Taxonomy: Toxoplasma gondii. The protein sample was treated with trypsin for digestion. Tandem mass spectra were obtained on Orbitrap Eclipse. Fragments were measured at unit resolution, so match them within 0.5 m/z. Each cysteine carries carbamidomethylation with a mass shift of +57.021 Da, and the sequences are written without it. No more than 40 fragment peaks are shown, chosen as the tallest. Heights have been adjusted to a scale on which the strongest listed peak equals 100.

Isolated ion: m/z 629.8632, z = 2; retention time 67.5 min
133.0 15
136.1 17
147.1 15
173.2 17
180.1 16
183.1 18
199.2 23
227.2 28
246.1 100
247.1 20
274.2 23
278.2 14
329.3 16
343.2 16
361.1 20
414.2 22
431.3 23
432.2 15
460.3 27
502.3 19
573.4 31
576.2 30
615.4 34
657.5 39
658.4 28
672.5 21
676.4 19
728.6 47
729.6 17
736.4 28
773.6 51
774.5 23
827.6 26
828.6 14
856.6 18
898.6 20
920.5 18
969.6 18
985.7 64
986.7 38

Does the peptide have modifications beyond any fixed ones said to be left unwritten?
Modifications to report: none.

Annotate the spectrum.
147.1	y1
431.3	y4
502.3	y5
615.4	y6
728.6	y7
827.6	y8
898.6	y9
985.7	y10
274.2	b2
361.1	b3
432.2	b4
343.2	b3-H2O
133.0	a1
246.1	a2
414.2	b4-H2O or y4-NH3
729.6	y7+i
828.6	y8+i
986.7	y10+i

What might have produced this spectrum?
CLSAVILAGNIK
Confidence in the match: firm, 99%

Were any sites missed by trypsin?
Missed sites: 0.

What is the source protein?
Myosin H (TGME49_243250, A0A125YQD4), residues 346 to 357.

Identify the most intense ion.
The peak at m/z 246.1 comes from a2, that is, the first 2 residues (CL), charge 1+, minus CO.

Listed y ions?
y1, y4, y5, y6, y7, y8, y9 and y10.